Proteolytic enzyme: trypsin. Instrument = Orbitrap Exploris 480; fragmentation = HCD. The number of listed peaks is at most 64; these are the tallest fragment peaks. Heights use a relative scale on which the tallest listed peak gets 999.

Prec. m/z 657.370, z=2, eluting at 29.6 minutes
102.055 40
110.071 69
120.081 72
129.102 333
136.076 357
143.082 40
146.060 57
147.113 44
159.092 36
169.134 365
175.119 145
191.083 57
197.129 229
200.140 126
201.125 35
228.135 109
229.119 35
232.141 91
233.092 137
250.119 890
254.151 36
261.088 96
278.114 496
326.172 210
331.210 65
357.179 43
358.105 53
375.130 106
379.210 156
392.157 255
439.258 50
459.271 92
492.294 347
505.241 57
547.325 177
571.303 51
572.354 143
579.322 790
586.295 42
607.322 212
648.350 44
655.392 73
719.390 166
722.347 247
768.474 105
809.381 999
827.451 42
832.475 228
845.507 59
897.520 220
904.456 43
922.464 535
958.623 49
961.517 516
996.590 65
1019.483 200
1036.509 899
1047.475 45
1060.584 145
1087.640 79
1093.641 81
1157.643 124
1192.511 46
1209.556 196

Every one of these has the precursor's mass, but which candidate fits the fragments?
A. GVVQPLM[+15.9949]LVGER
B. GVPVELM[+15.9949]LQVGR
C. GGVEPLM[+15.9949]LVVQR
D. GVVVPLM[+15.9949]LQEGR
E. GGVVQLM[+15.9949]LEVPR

GVPVELM[+15.9949]LQVGR (B).

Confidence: 0.99
Fragment matches: 175.119 [y(1)] | 232.141 [y(2)] | 331.210 [y(3)] | 459.271 [y(4)] | 572.354 [y(5)] | 719.390 [y(6)] | 832.475 [y(7)] | 961.517 [y(8)] | 1060.584 [y(9)] | 1157.643 [y(10)] | 579.322 [y(10)++] | 254.151 [b(3)] | 655.392 [y(6)-CH4SO] | 768.474 [y(7)-CH4SO] | 897.520 [y(8)-CH4SO] | 996.590 [y(9)-CH4SO] | 1093.641 [y(10)-CH4SO] | 547.325 [y(10)-CH4SO++] | 129.102 [a(2)] | 326.172 [internal PVE] | 439.258 [internal PVEL] | 586.295 [internal PVELM[+15.9949]] | 102.055 [imm(E)]
Further peaks fit a co-eluting peptide: NYNLSDDIGFR, 2+, precursor 657.31. Ions: 278.114 [b(2)] | 379.210 [y(3)] | 392.157 [b(3)] | 492.294 [y(4)] | 505.241 [b(4)] | 607.322 [y(5)] | 722.347 [y(6)] | 809.381 [y(7)] | 922.464 [y(8)] | 1036.509 [y(9)]